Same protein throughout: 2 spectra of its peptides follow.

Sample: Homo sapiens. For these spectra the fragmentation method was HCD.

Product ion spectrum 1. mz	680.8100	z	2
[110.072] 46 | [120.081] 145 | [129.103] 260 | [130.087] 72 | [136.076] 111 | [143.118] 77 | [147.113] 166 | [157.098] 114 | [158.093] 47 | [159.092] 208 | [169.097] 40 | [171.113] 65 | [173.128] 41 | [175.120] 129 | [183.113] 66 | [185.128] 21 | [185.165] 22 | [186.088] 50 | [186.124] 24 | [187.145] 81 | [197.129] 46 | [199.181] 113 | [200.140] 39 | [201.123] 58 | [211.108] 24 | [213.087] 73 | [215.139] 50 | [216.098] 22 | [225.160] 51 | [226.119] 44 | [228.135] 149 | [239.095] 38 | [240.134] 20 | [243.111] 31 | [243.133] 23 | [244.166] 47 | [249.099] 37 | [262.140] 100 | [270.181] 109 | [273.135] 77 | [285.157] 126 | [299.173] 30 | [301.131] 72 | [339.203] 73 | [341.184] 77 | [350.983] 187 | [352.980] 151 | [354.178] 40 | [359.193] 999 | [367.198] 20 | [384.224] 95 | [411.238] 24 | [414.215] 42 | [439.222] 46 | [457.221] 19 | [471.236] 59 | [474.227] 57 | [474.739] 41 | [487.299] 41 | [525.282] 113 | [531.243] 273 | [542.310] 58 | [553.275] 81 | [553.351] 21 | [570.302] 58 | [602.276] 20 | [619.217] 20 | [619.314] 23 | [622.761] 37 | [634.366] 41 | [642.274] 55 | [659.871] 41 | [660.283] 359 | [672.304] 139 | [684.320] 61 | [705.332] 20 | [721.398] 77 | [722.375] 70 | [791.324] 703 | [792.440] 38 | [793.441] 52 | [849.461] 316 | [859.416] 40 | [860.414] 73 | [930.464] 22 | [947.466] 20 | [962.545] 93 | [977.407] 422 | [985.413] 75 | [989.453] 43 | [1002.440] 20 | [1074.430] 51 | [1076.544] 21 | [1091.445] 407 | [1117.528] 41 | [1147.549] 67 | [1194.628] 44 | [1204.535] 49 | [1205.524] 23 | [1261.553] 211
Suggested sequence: VGLNWMEGDPDK 0.99
Peak assignments:
a2+ 129.103
y1-NH3+ 130.087
int GL-CO 143.118
y1+ 147.113
b2+ 157.098
imm(W) 159.092
int GL 171.113
int LN-CO 200.140
int DP 213.087
int LN 228.135
y2+ 262.140
b3+ 270.181
int NW-CO 273.135
int GLN 285.157
int NW 301.131
y3-H2O+ 341.184
y3+ 359.193
b4-NH3+ 367.198
b4+ 384.224
int LNW 414.215
int GLNW 471.236
y5+ 531.243
a5+ 542.310
b5-NH3+ 553.275
b5+ 570.302
y11-NH3++ 622.761
y6-H2O+ 642.274
y6+ 660.283
parent-NH3++ 672.304
b6-NH3+ 684.320
y7+ 791.324
y8+ 977.407
b9-NH3+ 985.413
b9+ 1002.440
y9-NH3+ 1074.430
y9+ 1091.445
y10+ 1204.535
y11+ 1261.553

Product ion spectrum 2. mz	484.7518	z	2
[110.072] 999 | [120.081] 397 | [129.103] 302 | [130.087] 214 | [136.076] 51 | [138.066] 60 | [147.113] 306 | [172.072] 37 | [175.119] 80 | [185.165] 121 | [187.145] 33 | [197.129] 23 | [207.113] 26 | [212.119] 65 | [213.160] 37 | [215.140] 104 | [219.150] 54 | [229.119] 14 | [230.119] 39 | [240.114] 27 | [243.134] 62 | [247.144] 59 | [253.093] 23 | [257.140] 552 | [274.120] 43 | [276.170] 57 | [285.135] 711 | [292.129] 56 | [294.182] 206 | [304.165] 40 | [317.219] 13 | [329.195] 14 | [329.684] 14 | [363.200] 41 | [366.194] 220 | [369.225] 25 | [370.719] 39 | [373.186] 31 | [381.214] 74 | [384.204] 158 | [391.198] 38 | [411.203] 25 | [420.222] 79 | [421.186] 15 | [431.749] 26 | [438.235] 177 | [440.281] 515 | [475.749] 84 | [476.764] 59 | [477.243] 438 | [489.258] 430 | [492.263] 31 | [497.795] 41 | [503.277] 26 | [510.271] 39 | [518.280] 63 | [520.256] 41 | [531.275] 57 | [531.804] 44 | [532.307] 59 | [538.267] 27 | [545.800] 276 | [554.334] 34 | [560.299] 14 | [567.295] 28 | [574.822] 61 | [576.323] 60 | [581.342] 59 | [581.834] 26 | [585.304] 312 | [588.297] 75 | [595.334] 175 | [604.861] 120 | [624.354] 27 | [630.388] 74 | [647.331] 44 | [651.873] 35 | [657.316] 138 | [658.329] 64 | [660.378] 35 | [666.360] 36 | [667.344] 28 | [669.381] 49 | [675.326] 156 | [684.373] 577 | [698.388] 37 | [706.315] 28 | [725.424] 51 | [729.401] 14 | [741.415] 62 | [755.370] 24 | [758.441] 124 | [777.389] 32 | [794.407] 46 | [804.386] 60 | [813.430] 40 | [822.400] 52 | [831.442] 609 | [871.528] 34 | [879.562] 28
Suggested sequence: HFVFGSFK 0.99
Peak assignments:
imm(H) 110.072
imm(F) 120.081
y1-H2O+ 129.103
y1-NH3+ 130.087
y1+ 147.113
int FV-CO 219.150
int FV 247.144
a2+ 257.140
int FGS-H2O 274.120
y2-H2O+ 276.170
b2+ 285.135
int FGS 292.129
y2+ 294.182
int VFG 304.165
y3-H2O+ 363.200
b3-H2O+ 366.194
y3+ 381.214
b3+ 384.204
int VFGS 391.198
y4-H2O+ 420.222
y4+ 438.235
parent-H2O++ 475.749
a4+ 503.277
b4+ 531.275
a5+ 560.299
y5-H2O+ 567.295
y5+ 585.304
b5+ 588.297
a6+ 647.331
b6-H2O+ 657.316
y6-H2O+ 666.360
y6-NH3+ 667.344
b6+ 675.326
y6+ 684.373
b7-H2O+ 804.386
y7-H2O+ 813.430
b7+ 822.400
y7+ 831.442

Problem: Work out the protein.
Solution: EP300-interacting inhibitor of differentiation 3 (EID3, Q8N140).

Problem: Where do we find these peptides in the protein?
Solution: VGLNWMEGDPDK (127-138), HFVFGSFK (169-176).

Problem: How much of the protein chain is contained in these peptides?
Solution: The covered part amounts to 20 of 333 residues (6%).